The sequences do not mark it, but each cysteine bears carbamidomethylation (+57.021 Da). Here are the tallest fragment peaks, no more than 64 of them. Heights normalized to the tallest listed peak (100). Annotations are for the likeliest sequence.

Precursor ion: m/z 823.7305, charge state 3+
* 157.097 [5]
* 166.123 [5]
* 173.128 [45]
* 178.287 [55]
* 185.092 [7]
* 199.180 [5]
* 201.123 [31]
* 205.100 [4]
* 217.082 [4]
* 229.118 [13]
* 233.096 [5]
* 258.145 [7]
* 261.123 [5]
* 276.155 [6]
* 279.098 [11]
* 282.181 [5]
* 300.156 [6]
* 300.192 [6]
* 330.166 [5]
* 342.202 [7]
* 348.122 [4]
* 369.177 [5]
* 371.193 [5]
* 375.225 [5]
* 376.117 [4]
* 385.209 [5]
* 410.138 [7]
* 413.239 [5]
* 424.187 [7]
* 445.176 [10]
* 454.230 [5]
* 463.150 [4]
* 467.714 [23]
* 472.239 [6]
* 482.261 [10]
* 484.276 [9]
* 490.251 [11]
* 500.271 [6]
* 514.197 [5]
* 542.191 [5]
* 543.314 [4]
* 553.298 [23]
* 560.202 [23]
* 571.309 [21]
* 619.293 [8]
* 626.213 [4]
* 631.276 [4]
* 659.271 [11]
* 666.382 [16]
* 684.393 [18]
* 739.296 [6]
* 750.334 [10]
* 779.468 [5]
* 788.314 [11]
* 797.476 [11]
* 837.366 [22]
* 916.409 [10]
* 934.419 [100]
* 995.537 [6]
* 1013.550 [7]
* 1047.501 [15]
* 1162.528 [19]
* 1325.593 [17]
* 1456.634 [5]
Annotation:
276.16 y2
375.23 y3
490.25 y4
619.29 y5
750.33 y6
837.37 y7
934.42 y8
467.71 y8++
1047.50 y9
1162.53 y10
1325.59 y11
1456.63 y12
201.12 b2
300.19 b3
500.27 b5
571.31 b6
684.39 b7
797.48 b8
1013.55 b10
258.15 y2-H2O
472.24 y4-H2O
916.41 y8-H2O
282.18 b3-H2O
482.26 b5-H2O
553.30 b6-H2O
666.38 b7-H2O
779.47 b8-H2O
995.54 b10-H2O
173.13 a2
543.31 a6
157.10 PS-CO internal
185.09 PS internal
205.10 TM-CO internal
217.08 DT internal
229.12 VE internal
233.10 TM internal
279.10 YD internal
300.16 VEA internal
330.17 LDT internal
342.20 IVE internal
348.12 DTM internal
371.19 VEAA internal
376.12 MED internal
385.21 EAAL internal
410.14 MYD internal
413.24 IVEA internal
445.18 PSME internal
463.15 SMED internal
560.20 PSMED internal
659.27 PSMEDV internal
Peptide: SIVEAALLDTMYDLPSMEDVEK, probability 99%
Mods: none; Calculated monoisotopic mass: 2468.1702 Da; Mass error: -0.2 ppm; Explained intensity: 83%; Backbone bonds with an ion: 17 of 21; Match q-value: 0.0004; Protein's organism: Escherichia coli

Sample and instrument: Sample from Escherichia coli. Experimental condition: run type: fraction series; strain: K12; material: affinity pull-down eluate from cell lysate; genotype: SPA-tagged nusG; treatment: anti-FLAG pull-down, bait NusG; extract: sulfo-SDA crosslinked tryptic peptides, peptide size exclusion fraction; fraction: SEC fraction 06. Enzymatic digestion was performed using trypsin. For these measurements the instrument was Orbitrap Fusion Lumos.